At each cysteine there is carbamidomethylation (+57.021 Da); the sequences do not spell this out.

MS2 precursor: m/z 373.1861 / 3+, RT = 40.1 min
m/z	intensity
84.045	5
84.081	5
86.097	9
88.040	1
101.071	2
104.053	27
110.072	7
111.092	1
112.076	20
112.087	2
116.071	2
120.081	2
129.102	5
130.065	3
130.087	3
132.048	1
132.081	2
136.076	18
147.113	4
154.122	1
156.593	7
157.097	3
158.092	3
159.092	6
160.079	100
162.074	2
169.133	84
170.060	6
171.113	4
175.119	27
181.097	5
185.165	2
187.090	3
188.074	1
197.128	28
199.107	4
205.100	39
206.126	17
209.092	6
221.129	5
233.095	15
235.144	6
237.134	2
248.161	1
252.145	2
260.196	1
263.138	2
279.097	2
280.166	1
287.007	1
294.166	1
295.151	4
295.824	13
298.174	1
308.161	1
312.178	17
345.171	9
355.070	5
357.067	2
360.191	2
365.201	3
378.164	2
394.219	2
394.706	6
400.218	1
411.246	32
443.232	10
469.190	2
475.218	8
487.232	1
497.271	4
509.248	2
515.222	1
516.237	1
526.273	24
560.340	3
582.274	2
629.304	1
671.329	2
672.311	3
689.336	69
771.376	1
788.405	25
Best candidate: MTPVYDVHR (99%)
Molecular formula: C49H76N14O14S
Precursor error: -1.9 ppm
Bond coverage: 7 of 8
Protein's organism: Segatella baroniae
Fragment assignments: 169.133 internal-PV-CO | 689.336 y5 | 205.100 a2 | 411.246 y3 | 197.128 internal-PV | 104.053 immonium M | 175.119 y1 | 788.405 y6 | 526.273 y4 | 136.076 immonium Y | 312.178 y2 | 206.126 y3²⁺ | 233.095 b2 | 295.824 y7³⁺ | 443.232 y7²⁺ | 345.171 y5²⁺ | 475.218 internal-PVYD | 156.593 y2²⁺ | 110.072 immonium H | 235.144 internal-VY-CO | 394.706 y6²⁺ | 181.097 internal-TP-H2O | 295.151 y2-NH3 | 171.113 internal-TP-CO | 199.107 internal-TP | 672.311 y5-NH3 | 158.092 y1-NH3 | 279.097 internal-YD | 360.191 internal-PVY | 394.219 y3-NH3 | 237.134 internal-VH | 112.087 immonium R-NH3 | 509.248 y4-NH3 | 378.164 internal-VYD | 263.138 internal-VY | 671.329 y5-H2O | 294.166 y2-H2O | 515.222 internal-YDVH | 298.174 internal-TPV | 88.040 immonium D | 771.376 y6-NH3 | 280.166 internal-TPV-H2O

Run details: Sample organism: Segatella baroniae B14. Sample conditions: strain: B14; material: cells; medium: M2-B. Enzymatic digestion was performed using trypsin. Acquired on Q Exactive HF with HCD.